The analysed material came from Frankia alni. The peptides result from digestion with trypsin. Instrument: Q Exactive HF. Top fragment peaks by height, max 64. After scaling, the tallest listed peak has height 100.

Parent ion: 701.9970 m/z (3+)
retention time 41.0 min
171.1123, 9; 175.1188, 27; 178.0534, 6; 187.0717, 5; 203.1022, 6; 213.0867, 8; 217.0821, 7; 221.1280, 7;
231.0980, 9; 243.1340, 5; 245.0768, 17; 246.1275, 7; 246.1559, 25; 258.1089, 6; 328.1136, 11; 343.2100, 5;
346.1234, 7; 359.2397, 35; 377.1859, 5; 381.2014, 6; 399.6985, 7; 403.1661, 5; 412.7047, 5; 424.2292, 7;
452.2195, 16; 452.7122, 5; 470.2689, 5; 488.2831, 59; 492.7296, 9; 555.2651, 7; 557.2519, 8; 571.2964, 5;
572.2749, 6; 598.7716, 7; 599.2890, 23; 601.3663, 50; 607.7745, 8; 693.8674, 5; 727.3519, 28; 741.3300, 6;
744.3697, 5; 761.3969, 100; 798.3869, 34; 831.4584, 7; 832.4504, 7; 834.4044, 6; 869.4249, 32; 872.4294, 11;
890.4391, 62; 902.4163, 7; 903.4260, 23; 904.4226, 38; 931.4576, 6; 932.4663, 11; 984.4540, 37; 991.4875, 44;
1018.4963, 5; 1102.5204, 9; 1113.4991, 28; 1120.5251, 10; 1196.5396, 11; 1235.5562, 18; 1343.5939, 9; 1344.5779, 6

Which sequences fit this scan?
SGVAHFQAADETEC[Carbamidomethyl]LELAR
Reliability: 0.99

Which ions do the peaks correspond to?
m/z 171.1123: internal VA
m/z 175.1188: y1
m/z 187.0717: internal AD
m/z 203.1022: internal ET-CO
m/z 213.0867: internal ET-H2O
m/z 217.0821: internal DE-CO
m/z 231.0980: internal ET
m/z 243.1340: internal LE
m/z 245.0768: internal DE
m/z 246.1559: y2
m/z 258.1089: internal AAD
m/z 328.1136: internal DET-H2O
m/z 346.1234: internal DET
m/z 359.2397: y3
m/z 381.2014: y6^2
m/z 399.6985: b8^2
m/z 403.1661: internal EC[Carbamidomethyl]L
m/z 470.2689: y4-H2O
m/z 488.2831: y4
m/z 492.7296: b10^2
m/z 557.2519: b11^2
m/z 571.2964: a6
m/z 598.7716: b12-H2O^2
m/z 599.2890: b6
m/z 601.3663: y5
m/z 607.7745: b12^2
m/z 727.3519: b7
m/z 744.3697: y6-NH3
m/z 761.3969: y6
m/z 798.3869: b8
m/z 869.4249: b9
m/z 872.4294: y7-H2O
m/z 890.4391: y7
m/z 984.4540: b10
m/z 991.4875: y8
m/z 1102.5204: y9-H2O
m/z 1113.4991: b11
m/z 1120.5251: y9
m/z 1196.5396: b12-H2O
m/z 1235.5562: y10
m/z 1343.5939: b13

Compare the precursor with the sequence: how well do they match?
The mass error is 0.0 ppm, as the calculated m/z is 701.9970.

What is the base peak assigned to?
The ion at m/z 761.3969 is y6, corresponding to the last 6 residues (CLELAR), charge 1+.

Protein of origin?
Propionyl-CoA carboxylase beta chain (PCCase) (Propanoyl-CoA:carbon dioxide ligase) (pcc, Q0RRE6), residues 189 to 207.